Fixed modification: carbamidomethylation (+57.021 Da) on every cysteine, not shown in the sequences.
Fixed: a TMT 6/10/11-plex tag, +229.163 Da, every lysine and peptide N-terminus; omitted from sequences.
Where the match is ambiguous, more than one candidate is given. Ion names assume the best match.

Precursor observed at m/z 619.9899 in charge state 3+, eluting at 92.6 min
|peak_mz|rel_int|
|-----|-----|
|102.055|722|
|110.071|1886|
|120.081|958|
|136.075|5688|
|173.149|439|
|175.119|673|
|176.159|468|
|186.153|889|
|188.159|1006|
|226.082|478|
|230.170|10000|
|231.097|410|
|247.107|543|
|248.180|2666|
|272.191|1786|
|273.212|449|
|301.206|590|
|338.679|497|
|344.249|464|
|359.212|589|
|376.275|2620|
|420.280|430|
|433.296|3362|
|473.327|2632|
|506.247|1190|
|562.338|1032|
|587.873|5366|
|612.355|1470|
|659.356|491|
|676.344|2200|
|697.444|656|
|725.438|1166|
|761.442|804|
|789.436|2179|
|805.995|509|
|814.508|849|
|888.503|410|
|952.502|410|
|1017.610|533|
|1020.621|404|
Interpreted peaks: 102.055 imm(E), 136.075 imm(Y), 230.170 cleaved tag, 359.212 b1, 376.275 y1, 433.296 y2, 506.247 b2, 562.338 y3, 612.355 b4-CH4SO, 659.356 y4-NH3, 725.438 b5-CH4SO, 761.442 a5, 789.436 b5, 888.503 b6-CH4SO, 952.502 b6
Best match: EM[Oxidation]LGLYTENEGK (very high, 99%)
Calculated monoisotopic mass: 1856.9596 Da | Mass error: -6.3 ppm | Matched intensity: 54% | Bonds covered: 7 of 11 | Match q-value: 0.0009 | Source protein: Heat shock 70 kDa protein 4 (Hspa4, Q571M2) | Location: 682-693 | Measured neutral mass: 1856.948 Da

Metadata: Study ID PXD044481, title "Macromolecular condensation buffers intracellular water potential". The sample was obtained from Mus musculus. Sample conditions: material: primary lung fibroblasts; tmt channels: control, hypoosmotic, hyperosmotic, low temperature, high temperature (duplicates) mixed in one run. The peptides come from proteins digested with trypsin. Measured on Q Exactive (HCD).